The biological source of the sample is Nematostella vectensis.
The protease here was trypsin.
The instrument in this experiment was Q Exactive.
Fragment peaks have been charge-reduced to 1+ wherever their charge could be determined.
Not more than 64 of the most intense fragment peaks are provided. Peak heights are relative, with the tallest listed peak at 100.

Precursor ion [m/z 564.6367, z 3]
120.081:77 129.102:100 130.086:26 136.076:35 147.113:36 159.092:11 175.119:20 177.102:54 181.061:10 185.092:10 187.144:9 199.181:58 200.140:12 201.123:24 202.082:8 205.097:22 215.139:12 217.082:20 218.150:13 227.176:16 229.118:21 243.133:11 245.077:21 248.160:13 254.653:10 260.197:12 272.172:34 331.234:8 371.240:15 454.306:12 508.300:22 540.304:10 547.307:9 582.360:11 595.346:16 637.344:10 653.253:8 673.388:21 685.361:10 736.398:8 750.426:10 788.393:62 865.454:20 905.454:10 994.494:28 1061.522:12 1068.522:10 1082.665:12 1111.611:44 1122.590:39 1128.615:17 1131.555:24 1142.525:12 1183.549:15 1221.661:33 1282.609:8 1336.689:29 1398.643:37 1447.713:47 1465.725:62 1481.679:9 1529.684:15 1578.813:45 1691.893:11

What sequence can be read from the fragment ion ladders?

Given a precursor m/z of 564.6367 and a charge of 3+, the neutral mass equals 1690.888 Da.

y series, read from the C-terminus, beginning at water plus a proton (19.018):
y1 175.119: +156.101 = R
y2 272.172: +97.053 = P
y3 371.240: +99.068 = V
y4 508.300: +137.060 = H
y5 637.344: +129.044 = E
y6 750.426: +113.082 = L/I
y7 865.454: +115.028 = D
y8 994.494: +129.040 = E
y9 1122.590: +128.096 = K
y10 1221.661: +99.071 = V
y11 1336.689: +115.028 = D
y12 1465.725: +129.036 = E
y13 1578.813: +113.088 = L/I
Step from the final y ion to the whole peptide (MH+): 113.08 = L/I

Match: LLEDVKEDLEHVPR, calculated mass 1690.889 Da. Telling L from I takes more than these masses.

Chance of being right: 99%
Peak annotations: 175.119: y1, 199.181: a2, 227.176: b2, 254.653: y4^2, 272.172: y2, 371.240: y3, 508.300: y4, 637.344: y5, 750.426: y6, 865.454: y7, 994.494: y8, 1122.590: y9, 1221.661: y10, 1336.689: y11, 1447.713: y12-H2O, 1465.725: y12, 1578.813: y13, 1691.893: p